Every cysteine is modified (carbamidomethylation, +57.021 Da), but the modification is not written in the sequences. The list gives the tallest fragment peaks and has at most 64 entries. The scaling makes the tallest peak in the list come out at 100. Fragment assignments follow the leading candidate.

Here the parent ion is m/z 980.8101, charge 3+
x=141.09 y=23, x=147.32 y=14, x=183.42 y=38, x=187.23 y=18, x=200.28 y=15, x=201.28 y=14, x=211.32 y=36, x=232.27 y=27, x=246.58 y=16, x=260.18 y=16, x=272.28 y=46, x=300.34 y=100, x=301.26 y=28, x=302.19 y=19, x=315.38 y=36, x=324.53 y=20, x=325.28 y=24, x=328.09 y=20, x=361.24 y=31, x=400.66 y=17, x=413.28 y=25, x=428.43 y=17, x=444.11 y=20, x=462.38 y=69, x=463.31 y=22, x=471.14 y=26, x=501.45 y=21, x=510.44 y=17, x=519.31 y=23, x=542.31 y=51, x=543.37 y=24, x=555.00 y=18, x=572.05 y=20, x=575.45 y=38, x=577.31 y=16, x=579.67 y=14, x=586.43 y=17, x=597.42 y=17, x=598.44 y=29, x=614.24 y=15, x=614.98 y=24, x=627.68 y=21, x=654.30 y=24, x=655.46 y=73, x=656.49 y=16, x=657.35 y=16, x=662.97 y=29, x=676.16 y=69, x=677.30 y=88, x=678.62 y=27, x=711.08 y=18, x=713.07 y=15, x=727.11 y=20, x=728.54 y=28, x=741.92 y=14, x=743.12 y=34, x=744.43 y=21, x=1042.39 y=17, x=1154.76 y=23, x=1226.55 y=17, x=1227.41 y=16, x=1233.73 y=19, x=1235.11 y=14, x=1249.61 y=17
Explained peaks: 232.27: y2; 361.24: y3; 462.38: y4; 575.45: y5; 676.16: y6; 1154.76: y10; 1235.11: y23++; 211.32: b2; 542.31: b5; 655.46: b6; 662.97: b13++; 183.42: a2; 1042.39: y19++ or b20-H2O++; 463.31: y4 13C; 543.37: b5 13C; 656.49: b6 13C
Proposed sequence: PIIFALSNPTAQAECTAEDAYTLTEGR isolated at M+1 (prob. 90%)
Formula: C127H199N33O45S | Calculated mass: 2938.4019 Da | Bond coverage: 11 of 26 | Observed mass: 2939.408 Da (M+1 peak) | Residues whose order the peaks leave open: P1-I2, I3-F4, S7-A13, E14-A17, E18-Y21, G26-R27

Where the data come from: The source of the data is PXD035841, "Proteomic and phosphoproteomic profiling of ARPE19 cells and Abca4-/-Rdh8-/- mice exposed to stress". The study covers Homo sapiens and Mus musculus. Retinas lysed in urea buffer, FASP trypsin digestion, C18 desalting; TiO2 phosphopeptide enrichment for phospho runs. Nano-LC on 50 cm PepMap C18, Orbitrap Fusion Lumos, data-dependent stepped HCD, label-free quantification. Peptides were generated by digestion with trypsin. These are HCD spectra acquired on Orbitrap Fusion Lumos. Fragment tolerance: 0.5 m/z.